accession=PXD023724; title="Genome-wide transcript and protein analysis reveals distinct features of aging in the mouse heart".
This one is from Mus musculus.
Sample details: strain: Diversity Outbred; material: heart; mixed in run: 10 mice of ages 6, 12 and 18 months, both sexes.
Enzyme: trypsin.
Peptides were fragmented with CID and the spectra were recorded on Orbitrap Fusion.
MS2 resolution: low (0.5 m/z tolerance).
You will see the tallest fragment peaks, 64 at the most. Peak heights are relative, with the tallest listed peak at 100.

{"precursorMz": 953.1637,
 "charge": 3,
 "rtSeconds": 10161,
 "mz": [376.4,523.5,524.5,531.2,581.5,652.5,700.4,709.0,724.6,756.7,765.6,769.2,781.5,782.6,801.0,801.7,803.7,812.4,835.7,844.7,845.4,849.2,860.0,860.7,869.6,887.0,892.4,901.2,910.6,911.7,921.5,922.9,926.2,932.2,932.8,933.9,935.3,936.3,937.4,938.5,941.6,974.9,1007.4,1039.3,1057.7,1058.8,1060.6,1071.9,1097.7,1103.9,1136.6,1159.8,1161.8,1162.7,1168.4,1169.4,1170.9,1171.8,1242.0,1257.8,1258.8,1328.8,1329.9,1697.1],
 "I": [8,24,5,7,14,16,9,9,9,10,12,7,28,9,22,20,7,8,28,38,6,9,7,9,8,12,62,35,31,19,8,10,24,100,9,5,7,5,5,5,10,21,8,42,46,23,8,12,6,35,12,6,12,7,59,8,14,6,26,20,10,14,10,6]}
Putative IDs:
* (tmt)-RANEM(ox)NVTPASLASLFEEEFK(tmt): high
Modifications: a TMT 6/10/11-plex tag on the N-terminus, oxidation on M5 and a TMT 6/10/11-plex tag on K21; Formula: C120[13C]8H203N29[15N]2O40S; Calculated monoisotopic mass: 2856.4733 Da; Explained intensity: 63%; Backbone bonds with an ion: 12 of 20; Protein: Probable cysteine--tRNA ligase, mitochondrial (Cars2, Q8BYM8); Location: 113-133; Observed mass: 2856.469 Da
Matched peaks: [(376.4, "y1"), (523.5, "y2"), (652.5, "y3"), (781.5, "y4"), (910.6, "y5"), (1057.7, "y6"), (1170.9, "y7"), (1257.8, "y8"), (1328.8, "y9"), (1697.1, "y13"), (849.2, "y13^2"), (1060.6, "b7"), (1161.8, "b8"), (581.5, "b8^2"), (709.0, "b11^2"), (844.7, "b14^2"), (901.2, "b15^2"), (974.9, "b16^2"), (1039.3, "b17^2"), (1103.9, "b18^2"), (1168.4, "b19^2"), (1242.0, "b20^2"), (835.7, "b14-H2O^2"), (892.4, "b15-H2O^2"), (756.7, "b12-H2O^2 or y11-NH3^2"), (524.5, "y2 M+1"), (782.6, "y4 M+1"), (911.7, "y5 M+1"), (1058.8, "y6 M+1"), (1162.7, "b8 M+1"), (1171.8, "y7 M+1")]